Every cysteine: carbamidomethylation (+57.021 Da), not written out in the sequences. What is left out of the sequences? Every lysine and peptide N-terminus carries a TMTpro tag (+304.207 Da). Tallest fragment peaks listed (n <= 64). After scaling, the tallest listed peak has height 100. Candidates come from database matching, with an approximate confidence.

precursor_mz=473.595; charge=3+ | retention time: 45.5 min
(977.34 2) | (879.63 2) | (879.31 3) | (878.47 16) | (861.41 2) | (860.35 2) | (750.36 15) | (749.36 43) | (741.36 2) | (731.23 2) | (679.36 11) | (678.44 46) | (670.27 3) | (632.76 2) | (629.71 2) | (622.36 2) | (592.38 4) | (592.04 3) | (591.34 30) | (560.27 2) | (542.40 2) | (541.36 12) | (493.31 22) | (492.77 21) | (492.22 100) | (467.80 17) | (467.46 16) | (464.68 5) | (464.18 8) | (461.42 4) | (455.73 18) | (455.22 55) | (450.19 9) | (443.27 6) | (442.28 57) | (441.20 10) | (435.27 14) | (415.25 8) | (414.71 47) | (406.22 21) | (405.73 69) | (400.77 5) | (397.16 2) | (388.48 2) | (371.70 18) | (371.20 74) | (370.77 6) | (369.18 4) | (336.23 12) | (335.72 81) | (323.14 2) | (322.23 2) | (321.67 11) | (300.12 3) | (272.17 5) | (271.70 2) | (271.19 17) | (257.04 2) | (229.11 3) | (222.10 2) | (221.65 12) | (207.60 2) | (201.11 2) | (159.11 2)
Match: HVEASVGYPR
Certainty: 0.99
PTMs: only the fixed ones
Cleavages seen: 7 of 9
Species: Streptomyces formicae
Neutral mass: 1417.763 Da
Order not fixed by the main ion series: Y8-R10
Fragment matches: 492.22 [y4]; 335.72 [b3^2]; 371.20 [b4^2]; 405.73 [b5-H2O^2]; 442.28 [b1]; 455.22 [b6-H2O^2]; 414.71 [b5^2]; 678.44 [y6]; 749.36 [y7]; 591.34 [y5]; 492.77 [b7^2]; 271.19 [b2^2]; 467.80 [precursor-H2O^3]; 878.47 [y8]; 750.36 [y7 13C]; 435.27 [y3]; 221.65 [b1^2]; 541.36 [b2]; 679.36 [y6 13C]; 464.18 [b6^2]; 443.27 [b1 13C]; 879.31 [y8 13C]; 670.27 [b3]; 741.36 [b4]; 542.40 [b2 13C]

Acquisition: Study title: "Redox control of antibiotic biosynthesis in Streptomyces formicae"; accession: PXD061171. Species: Streptomyces formicae. Sample details: material: whole-cell biomass; medium: SFM agar; time: 5 days growth. Digestion of the proteins employed trypsin. The fragmentation method was CID, and the measurements were made on Orbitrap Eclipse. Fragment tolerance: 0.5 m/z.